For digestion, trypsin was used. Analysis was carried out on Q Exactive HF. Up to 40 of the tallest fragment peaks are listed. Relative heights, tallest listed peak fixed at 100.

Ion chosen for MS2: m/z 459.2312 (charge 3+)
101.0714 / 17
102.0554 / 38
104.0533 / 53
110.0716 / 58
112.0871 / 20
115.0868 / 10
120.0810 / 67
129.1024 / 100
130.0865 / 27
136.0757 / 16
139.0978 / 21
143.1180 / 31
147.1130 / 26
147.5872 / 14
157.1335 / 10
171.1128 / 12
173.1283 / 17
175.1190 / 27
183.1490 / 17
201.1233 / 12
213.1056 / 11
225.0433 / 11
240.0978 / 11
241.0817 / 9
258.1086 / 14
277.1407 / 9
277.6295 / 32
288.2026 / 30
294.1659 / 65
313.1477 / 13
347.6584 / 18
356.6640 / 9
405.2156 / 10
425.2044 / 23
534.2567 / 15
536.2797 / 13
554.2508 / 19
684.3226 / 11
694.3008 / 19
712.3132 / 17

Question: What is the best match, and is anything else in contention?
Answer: RHMEASLQEFK (confidence 0.99)

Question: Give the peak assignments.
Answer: 101.0714 imm(Q), 102.0554 imm(E), 104.0533 imm(M), 110.0716 imm(H), 112.0871 imm(R-NH3), 120.0810 imm(F), 129.1024 y1-H2O, 130.0865 y1-NH3, 147.1130 y1, 147.5872 b2^2, 173.1283 internal SL-CO, 201.1233 internal SL, 213.1056 b3^2, 240.0978 internal QE-H2O, 258.1086 internal QE, 277.1407 b2-NH3, 277.6295 b4^2, 294.1659 b2, 313.1477 b5^2, 347.6584 b6-H2O^2, 356.6640 b6^2, 405.2156 y3-H2O, 425.2044 b3, 534.2567 y4-NH3, 554.2508 b4, 684.3226 a6, 694.3008 b6-H2O, 712.3132 b6

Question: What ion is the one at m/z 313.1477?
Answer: mz=313.1477; ion=b5^2; description=the first 5 residues (RHMEA), charge 2+

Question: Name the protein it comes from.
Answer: Insulin-like growth factor-binding protein 5 (Igfbp5, P24594, Rattus norvegicus), residues 193 to 203.

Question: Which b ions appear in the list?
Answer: b2, b3, b4, b5 and b6.

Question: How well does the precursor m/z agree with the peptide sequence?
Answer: m/z calculated: 459.2311. Resulting error: +0.3 ppm.